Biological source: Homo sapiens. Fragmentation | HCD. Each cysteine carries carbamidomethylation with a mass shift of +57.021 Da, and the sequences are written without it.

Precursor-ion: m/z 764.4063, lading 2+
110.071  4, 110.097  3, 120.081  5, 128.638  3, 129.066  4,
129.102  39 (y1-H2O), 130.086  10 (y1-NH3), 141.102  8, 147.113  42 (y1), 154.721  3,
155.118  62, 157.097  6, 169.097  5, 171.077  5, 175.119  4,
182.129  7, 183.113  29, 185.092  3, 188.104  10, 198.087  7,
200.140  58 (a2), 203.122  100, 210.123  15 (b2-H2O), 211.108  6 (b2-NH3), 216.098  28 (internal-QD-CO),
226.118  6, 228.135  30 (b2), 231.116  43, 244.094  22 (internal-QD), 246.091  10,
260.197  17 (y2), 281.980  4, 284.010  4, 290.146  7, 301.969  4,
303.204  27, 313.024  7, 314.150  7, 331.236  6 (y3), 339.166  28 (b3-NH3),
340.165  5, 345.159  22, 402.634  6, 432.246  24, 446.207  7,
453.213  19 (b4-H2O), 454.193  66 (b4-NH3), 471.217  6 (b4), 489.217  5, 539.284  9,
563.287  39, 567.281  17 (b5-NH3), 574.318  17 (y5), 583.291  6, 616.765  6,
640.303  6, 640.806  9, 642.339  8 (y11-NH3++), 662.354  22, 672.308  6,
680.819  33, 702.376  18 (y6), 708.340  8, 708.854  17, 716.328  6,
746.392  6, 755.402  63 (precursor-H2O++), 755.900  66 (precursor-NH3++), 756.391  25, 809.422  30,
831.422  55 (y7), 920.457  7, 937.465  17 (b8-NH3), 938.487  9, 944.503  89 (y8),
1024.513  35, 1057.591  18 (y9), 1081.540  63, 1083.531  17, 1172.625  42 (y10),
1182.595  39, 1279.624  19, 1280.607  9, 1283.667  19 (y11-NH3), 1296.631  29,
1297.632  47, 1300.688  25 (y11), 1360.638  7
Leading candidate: QVQDILEQNEALK
ID confidence: confident
Modifications: none
Molecular formula: C65H110N18O24
Calculated monoisotopic mass: 1526.7940 Da
Error: +2.6 ppm
Matched intensity: 47%
Bond coverage: 10 of 12
Protein match: Kinectin (KTN1, Q86UP2)
Protein's organism: Homo sapiens
Neutral mass: 1526.798 Da
Residues the ladder does not order: Q1-V2, N9-E10